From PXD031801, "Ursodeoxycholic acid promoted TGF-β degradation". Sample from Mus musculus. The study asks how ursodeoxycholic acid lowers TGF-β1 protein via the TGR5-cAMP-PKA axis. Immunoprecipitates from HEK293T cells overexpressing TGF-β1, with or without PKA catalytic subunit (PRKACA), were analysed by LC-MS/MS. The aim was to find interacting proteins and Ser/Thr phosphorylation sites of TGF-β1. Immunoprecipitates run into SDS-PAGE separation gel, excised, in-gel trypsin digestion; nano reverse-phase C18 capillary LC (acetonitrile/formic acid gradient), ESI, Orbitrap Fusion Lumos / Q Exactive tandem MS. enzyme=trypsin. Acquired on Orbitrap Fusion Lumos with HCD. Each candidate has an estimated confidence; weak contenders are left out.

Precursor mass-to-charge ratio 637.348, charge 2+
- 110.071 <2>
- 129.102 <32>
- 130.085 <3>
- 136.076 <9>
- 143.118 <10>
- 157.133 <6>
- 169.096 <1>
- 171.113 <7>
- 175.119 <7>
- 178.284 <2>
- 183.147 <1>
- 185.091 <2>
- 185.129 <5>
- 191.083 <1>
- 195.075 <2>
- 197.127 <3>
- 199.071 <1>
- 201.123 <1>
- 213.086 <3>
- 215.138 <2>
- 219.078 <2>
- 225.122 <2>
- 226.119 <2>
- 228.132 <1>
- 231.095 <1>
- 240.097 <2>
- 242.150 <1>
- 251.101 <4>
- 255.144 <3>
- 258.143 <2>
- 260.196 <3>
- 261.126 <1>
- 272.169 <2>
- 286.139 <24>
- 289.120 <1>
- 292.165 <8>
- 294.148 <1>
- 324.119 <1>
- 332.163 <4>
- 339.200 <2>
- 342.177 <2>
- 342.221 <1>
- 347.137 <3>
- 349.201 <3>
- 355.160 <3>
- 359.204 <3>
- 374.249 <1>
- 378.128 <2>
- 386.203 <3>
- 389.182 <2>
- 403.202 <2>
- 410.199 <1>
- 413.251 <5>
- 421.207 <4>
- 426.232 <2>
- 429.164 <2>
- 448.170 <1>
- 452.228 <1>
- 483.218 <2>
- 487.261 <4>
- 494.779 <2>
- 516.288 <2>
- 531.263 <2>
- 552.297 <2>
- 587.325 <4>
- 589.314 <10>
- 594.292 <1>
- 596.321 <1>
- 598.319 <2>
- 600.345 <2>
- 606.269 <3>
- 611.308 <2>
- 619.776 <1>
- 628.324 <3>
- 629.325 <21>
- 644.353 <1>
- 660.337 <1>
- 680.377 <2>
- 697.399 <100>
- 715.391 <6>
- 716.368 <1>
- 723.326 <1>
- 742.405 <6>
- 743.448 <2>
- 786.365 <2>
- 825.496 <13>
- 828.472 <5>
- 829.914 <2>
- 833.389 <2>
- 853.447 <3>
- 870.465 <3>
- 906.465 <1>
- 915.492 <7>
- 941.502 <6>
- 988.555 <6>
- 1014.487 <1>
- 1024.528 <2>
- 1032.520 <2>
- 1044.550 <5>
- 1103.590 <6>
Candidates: {"GLDYKPIQSPR": "99%"}
PTMs: none | Formula: C57H92N16O17 | Backbone bonds with an ion: 9 of 10 | Measured neutral mass: 1272.681 Da | Order not fixed by the main ion series: G1-L2
Peak labels: 697.399 -> y6 | 286.139 -> b3 | 825.496 -> y7 | 143.118 -> a2 | 136.076 -> immonium Y | 292.165 -> y5-NH3 2+ | 915.492 -> b8 | 171.113 -> b2 | 175.119 -> y1 | 1103.590 -> y9 | 988.555 -> y8 | 413.251 -> y7 2+ | 487.261 -> y4 | 349.201 -> y6 2+ | 255.144 -> y2-NH3 | 359.204 -> y3 | 600.345 -> y5 | 185.091 -> int SP | 680.377 -> y6-NH3 | 258.143 -> a3 | 272.169 -> y2 | 494.779 -> y8 2+ | 339.200 -> int PIQ | 342.177 -> y3-NH3 | 552.297 -> y9 2+ | 426.232 -> int PIQS | 242.150 -> int IQ
Probable second peptide in the scan: AIM[Oxidation]AQLPQEQK [z=2] - 185.129 -> b2 | 332.163 -> b3 | 403.202 -> b4 | 531.263 -> b5 | 629.325 -> y5 | 742.405 -> y6 | 870.465 -> y7 | 941.502 -> y8